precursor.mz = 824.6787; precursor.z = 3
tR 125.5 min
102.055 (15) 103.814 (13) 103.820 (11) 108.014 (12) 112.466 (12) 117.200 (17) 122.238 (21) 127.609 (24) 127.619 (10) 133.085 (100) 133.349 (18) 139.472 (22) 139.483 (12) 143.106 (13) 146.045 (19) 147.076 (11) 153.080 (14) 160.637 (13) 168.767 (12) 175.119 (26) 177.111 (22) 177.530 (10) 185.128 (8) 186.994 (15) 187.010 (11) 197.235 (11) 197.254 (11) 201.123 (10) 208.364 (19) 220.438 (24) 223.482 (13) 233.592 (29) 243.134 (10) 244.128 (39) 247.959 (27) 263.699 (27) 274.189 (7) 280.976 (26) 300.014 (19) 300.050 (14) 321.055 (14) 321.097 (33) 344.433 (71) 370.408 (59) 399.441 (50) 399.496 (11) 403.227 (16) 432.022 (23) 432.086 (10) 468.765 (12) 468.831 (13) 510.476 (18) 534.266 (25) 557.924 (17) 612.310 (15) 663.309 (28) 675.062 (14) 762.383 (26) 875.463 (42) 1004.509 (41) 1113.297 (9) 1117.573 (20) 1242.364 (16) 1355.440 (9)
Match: C(gsh)DMVDDEELLELVEMEVR (likely)
Neutral mass: 2471.014 Da
Fragment annotation: 102.06 = immonium E | 175.12 = y1 | 274.19 = y2 | 403.23 = y3 | 534.27 = y4 | 663.31 = y5 | 762.38 = y6 | 875.46 = y7 | 1004.51 = y8 | 1113.30 = b7 | 1117.57 = y9 | 1242.36 = b8 | 1355.44 = b9

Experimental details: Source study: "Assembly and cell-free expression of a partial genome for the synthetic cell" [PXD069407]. Conditions of this sample: material: cell-free expression reaction (PURE system); time: 16 h at 37 °C; extract: tryptic digest. Enzymatic digestion was performed using trypsin. Acquisition instrument: Q Exactive.